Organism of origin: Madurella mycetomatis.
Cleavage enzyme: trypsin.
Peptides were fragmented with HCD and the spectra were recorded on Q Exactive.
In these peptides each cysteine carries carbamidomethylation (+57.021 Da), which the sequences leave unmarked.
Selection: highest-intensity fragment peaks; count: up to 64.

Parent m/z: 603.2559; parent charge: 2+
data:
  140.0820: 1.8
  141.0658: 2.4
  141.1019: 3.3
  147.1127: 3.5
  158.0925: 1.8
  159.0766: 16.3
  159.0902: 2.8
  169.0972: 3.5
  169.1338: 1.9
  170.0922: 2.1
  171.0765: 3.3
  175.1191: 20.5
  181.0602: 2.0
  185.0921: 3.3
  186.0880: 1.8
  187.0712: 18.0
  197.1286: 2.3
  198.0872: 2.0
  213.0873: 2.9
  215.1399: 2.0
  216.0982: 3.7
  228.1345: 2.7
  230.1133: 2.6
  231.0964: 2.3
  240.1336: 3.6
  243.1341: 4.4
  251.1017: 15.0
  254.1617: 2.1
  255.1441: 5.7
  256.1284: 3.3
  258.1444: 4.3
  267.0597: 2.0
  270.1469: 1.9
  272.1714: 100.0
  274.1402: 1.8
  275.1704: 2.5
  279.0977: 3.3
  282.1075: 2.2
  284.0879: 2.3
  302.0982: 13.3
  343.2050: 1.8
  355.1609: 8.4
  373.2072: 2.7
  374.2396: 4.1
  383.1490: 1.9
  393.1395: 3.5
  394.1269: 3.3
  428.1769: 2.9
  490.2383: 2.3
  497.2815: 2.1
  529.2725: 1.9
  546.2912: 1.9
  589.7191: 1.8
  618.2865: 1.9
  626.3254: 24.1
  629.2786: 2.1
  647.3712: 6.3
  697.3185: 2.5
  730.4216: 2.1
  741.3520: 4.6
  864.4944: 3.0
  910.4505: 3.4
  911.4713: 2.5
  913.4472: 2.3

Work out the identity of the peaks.
175.1191 [y1], 272.1714 [y2], 529.2725 [y5], 626.3254 [y6], 741.3520 [y7], 187.0712 [b2], 302.0982 [b3], 158.0925 [y1-NH3], 254.1617 [y2-H2O], 255.1441 [y2-NH3], 284.0879 [b3-H2O], 159.0766 [a2], 141.1019 [int(PA-CO)], 169.0972 [int(PA)], 185.0921 [int(DP-CO)], 213.0873 [int(DP)], 240.1336 [int(PAA)], 251.1017 [int(DY-CO)], 279.0977 [int(DY)], 355.1609 [int(DPAA)], 394.1269 [int(DYD)]

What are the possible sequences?
DADYDPAADPR (prob. 99%)

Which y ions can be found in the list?
y1, y2, y5, y6 and y7.